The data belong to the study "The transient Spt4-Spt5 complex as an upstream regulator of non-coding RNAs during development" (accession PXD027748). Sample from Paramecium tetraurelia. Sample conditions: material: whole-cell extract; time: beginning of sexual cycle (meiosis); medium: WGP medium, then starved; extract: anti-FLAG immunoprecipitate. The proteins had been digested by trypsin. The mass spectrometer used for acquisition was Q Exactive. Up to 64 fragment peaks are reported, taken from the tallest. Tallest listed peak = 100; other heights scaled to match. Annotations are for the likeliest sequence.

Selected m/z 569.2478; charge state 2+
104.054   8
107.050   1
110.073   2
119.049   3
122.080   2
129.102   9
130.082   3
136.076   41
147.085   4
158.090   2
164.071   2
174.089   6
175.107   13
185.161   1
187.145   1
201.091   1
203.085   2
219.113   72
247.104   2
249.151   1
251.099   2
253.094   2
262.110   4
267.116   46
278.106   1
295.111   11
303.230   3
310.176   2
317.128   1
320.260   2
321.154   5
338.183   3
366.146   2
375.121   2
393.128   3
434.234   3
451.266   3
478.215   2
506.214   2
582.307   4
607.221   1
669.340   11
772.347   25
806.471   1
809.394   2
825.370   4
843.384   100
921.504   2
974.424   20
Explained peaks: 104.054 Imm-M; 136.076 Imm-Y; 158.090 y1-NH3; 203.085 int(MA); 267.116 a2; 295.111 b2; 321.154 y2-NH3; 338.183 y2; 366.146 b3; 393.128 int(MACS); 451.266 y3; 582.307 y4; 669.340 y5; 772.347 y6; 825.370 y7-H2O; 843.384 y7; 974.424 y8
Call: YMACSMLYR
Assignment confidence: secure
Other contenders: -
Modified residues: none
Elemental formula: C49H76N12O13S3
Calculated monoisotopic mass: 1136.4817 Da
Precursor mass error: -0.6 ppm
Share of listed intensity explained: 65%
Backbone bonds with an ion: 7 of 8